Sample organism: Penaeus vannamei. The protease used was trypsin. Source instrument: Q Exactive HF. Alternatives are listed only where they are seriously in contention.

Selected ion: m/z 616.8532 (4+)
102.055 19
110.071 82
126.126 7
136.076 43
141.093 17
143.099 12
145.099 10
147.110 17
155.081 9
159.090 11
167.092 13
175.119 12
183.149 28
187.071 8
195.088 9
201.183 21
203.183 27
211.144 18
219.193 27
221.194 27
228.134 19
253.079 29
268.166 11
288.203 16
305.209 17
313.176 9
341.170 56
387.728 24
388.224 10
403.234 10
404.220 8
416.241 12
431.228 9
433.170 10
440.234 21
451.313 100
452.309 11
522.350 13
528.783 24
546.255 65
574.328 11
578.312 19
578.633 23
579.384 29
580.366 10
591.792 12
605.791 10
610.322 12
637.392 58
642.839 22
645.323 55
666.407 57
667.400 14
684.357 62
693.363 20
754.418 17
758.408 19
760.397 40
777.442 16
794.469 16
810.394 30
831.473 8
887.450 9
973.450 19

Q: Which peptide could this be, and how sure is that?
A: [+304.2054]-LSVHDEAVETILVSSEK[+304.2054], very strong

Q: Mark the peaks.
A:
m/z 102.055: immonium E
m/z 110.071: immonium H
m/z 451.313: y1
m/z 528.783: b7 2+
m/z 578.312: b8 2+
m/z 580.366: y2
m/z 642.839: b9 2+
m/z 667.400: y3
m/z 684.357: b10-H2O 2+
m/z 693.363: b10 2+
m/z 754.418: y4

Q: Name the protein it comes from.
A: Talin-1 (C7M84_017128, A0A423SL60), residues 513 to 529.

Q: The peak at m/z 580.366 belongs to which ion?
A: For m/z 580.366, the assignment is y2: the last 2 residues (EK), charge 1+.